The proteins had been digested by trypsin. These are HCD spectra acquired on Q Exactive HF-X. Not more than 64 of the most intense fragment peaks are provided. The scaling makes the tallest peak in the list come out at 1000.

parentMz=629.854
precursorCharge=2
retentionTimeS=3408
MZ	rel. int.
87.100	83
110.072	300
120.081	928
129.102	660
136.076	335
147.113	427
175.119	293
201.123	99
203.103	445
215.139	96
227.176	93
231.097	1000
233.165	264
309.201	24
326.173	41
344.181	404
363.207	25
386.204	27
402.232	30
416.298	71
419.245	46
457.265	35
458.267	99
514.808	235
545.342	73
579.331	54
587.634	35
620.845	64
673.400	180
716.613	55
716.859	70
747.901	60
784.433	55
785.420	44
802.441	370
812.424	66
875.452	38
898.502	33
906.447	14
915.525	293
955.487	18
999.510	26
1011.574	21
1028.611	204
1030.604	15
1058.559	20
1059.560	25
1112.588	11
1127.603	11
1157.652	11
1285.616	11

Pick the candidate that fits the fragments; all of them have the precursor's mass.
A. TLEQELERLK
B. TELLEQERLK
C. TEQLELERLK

B

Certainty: very strong
Explained peaks: 231.097 (b2); 129.102 (y1-H2O); 203.103 (a2); 147.113 (y1); 344.181 (b3); 802.441 (y6); 915.525 (y7); 514.808 (y8++); 1028.611 (y8); 673.400 (y5); 458.267 (y7++); 227.176 (int LL); 545.342 (y4); 416.298 (y3); 620.845 (parent-H2O++); 784.433 (y6-H2O); 579.331 (y9++); 785.420 (y6-NH3); 326.173 (b3-H2O); 457.265 (b4); 898.502 (y7-NH3); 999.510 (b8); 1011.574 (y8-NH3); 1112.588 (b9); 1157.652 (y9)